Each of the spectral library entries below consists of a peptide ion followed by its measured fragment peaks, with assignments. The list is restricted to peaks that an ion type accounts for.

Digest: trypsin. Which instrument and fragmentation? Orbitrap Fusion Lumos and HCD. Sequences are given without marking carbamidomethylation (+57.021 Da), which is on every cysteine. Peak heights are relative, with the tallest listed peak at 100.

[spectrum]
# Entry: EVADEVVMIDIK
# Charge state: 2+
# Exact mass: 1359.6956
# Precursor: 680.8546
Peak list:
102.06 [13] = a1,
129.10 [58] = y1-H2O,
147.11 [23] = y1,
187.07 [16] = internal-AD,
201.12 [100] = a2,
211.11 [14] = b2-H2O,
229.12 [22] = b2,
245.08 [18] = internal-DE,
260.20 [25] = y2,
316.12 [19] = internal-ADE,
375.23 [19] = y3,
397.17 [16] = b4-H2O,
415.18 [14] = b4,
488.31 [14] = y4,
619.35 [27] = y5,
718.42 [35] = y6,
817.49 [19] = y7,
1061.56 [12] = y9,
1132.59 [19] = y10
Confidence in the match: 0.99

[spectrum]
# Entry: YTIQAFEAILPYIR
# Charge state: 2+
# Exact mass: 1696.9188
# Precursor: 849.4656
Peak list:
120.08 [100] = immonium F,
136.08 [81] = immonium Y,
175.12 [38] = y1,
265.12 [27] = b2,
548.32 [44] = y4,
661.41 [27] = y5,
974.57 [32] = y8,
1121.64 [39] = y9,
1192.68 [36] = y10
Confidence in the match: 0.99

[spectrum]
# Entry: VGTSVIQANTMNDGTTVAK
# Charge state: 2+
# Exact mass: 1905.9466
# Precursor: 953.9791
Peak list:
129.10 [16] = a2,
147.11 [13] = y1,
218.15 [34] = y2,
240.13 [11] = b3-H2O,
242.15 [20] = internal-IQ,
258.15 [20] = b3,
317.22 [15] = y3,
327.17 [77] = b4-H2O,
345.18 [42] = b4,
416.25 [38] = a5,
418.27 [23] = y4,
426.24 [71] = b5-H2O,
444.25 [47] = b5,
539.32 [23] = b6-H2O,
557.33 [18] = b6,
576.34 [57] = y6,
667.38 [12] = b7-H2O,
691.36 [19] = y7,
805.41 [36] = y8,
936.45 [28] = y9,
1037.50 [35] = y10,
1134.52 [13] = y11-NH3,
1151.54 [76] = y11,
1205.55 [15] = y12-NH3,
1222.58 [100] = y12,
1332.62 [12] = y13-H2O,
1333.61 [46] = y13-NH3,
1350.63 [73] = y13,
1463.72 [57] = y14
Confidence in the match: 0.99